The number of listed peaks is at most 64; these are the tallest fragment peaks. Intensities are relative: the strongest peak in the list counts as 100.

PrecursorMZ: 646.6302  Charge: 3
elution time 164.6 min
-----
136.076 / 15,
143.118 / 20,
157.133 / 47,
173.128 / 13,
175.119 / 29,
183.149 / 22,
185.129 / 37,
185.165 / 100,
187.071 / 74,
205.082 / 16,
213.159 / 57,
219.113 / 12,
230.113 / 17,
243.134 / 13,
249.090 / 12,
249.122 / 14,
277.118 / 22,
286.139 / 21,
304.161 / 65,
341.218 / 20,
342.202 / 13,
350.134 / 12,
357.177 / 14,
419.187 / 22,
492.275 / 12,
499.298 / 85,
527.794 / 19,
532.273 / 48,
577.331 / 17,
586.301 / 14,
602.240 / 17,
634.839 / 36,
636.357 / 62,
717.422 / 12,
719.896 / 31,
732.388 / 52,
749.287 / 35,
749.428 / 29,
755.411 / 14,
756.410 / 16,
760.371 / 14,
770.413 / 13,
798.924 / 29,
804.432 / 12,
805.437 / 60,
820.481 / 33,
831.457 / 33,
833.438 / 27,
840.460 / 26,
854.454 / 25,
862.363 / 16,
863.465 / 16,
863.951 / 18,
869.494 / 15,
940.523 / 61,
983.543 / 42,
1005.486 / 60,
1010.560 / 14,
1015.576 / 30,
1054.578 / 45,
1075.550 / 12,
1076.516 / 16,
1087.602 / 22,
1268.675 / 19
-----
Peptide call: YSTYAM[+31.9898]LAGDTSILDER
Confidence in the match: 0.85
Competing matches: none of these - 0.15
Modified residues: dioxidation on M6
Molecular formula: C82H128N20O32S
Theoretical neutral mass: 1936.8724 Da
Matched intensity: 23%
Order taken from the database: Y1-M6, G9-D10, S12-I13
Explained peaks: immonium Y (136.08); y1 (175.12); y2 (304.16); internal ILD (342.20); internal LAGD (357.18); y3 (419.19); y4 (532.27); y11-H2O(2+) (586.30); y6 (732.39); b6 (749.29); y7 (833.44); b7 (862.36); y9 (1005.49); y10 (1076.52)

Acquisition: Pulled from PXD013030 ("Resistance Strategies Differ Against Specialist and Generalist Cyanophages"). Experimental condition: organism: Synechococcus; treatment: uninfected. Proteins were digested with trypsin. The instrument was Q Exactive, and the fragmentation method was HCD.